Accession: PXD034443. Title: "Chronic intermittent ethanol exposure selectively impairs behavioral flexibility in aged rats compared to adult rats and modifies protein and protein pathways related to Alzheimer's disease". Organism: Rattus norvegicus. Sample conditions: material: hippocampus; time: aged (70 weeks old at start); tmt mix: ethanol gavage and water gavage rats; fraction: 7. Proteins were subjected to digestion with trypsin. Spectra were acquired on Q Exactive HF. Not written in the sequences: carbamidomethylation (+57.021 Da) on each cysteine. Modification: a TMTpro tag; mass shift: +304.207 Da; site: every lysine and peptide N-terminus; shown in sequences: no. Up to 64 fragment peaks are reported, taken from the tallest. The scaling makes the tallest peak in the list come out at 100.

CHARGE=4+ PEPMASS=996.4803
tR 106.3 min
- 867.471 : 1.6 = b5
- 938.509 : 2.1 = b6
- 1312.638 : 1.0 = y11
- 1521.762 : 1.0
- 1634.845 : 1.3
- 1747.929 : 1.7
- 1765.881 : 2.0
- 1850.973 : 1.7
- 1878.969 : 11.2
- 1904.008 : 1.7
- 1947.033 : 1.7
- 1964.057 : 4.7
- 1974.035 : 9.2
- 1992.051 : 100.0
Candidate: FMLNGALTIGTMDGANVEMAEEAGEENLFIFGMR - 60% or other - 40%
Observed mass: 3981.892 Da